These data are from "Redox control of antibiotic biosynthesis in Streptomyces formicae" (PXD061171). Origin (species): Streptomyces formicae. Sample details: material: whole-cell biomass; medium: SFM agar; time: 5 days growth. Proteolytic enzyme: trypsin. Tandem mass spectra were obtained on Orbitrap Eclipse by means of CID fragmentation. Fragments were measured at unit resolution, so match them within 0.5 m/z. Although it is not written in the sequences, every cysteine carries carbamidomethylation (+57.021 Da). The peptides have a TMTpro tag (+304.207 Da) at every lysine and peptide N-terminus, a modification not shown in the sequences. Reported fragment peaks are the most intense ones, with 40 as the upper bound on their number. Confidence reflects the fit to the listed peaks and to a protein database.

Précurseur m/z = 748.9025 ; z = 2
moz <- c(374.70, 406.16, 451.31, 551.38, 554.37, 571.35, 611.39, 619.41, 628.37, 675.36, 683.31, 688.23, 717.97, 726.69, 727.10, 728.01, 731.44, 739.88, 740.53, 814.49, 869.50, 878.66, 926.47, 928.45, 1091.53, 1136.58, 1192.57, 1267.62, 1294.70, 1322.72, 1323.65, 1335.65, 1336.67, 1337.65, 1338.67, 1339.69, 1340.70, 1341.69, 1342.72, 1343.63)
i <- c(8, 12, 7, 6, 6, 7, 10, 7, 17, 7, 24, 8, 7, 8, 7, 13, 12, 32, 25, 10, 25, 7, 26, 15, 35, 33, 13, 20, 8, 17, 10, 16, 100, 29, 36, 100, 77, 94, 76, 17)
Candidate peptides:
- TYNWGPLWR | 99%
Error: +0.5 ppm; Matched intensity: 30%; Bond coverage: 7 of 8; Protein match: Salicylate hydroxylase (KY5_6593c, A0A291QIS9); Location: 102-110
Fragment annotation: 1091.53 [y_8], 1136.58 [b_7], 739.88 [parent-H2O^2], 926.47 [b_5], 869.50 [b_4], 683.31 [b_3], 1322.72 [b_8], 628.37 [y_5], 928.45 [y_7], 406.16 [b_1], 1323.65 [b_8 13C], 814.49 [y_6], 611.39 [y_5-NH3], 1294.70 [a_8], 571.35 [y_4], 554.37 [y_4-NH3], 551.38 [b_2-H2O]